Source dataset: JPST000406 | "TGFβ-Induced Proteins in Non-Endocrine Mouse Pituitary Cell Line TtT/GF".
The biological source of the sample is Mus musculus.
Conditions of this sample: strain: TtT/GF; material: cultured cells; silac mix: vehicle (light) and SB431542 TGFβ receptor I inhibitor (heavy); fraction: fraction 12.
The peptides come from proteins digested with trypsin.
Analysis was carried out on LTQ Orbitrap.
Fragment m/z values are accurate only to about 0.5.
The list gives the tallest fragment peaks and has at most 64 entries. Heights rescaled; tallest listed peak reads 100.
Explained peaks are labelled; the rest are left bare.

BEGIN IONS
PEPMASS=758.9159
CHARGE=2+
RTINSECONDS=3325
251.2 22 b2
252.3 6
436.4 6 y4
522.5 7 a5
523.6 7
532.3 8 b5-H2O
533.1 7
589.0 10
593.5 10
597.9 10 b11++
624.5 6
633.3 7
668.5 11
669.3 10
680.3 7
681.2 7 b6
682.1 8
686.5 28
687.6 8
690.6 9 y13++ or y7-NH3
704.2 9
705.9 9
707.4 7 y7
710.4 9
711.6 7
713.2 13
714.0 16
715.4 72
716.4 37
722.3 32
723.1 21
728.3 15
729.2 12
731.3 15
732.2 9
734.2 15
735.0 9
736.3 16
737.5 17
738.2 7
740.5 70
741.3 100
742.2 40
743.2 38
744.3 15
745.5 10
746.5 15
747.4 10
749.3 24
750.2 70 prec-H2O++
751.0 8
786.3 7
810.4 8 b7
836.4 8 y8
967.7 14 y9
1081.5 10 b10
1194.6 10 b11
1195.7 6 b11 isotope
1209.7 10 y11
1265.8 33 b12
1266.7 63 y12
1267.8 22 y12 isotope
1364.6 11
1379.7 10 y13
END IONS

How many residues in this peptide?
It contains 14 residues.

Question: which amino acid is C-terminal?
Lysine (K).

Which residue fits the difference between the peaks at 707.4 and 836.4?
Gap 129.0: glutamate (E), residue mass 129.0.

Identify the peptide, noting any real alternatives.
HLGNQMEASLLAVK[Label:13C(6)], 0.99

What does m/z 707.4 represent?
At m/z 707.4: y7, corresponding to the last 7 residues (ASLLAVK), charge 1+.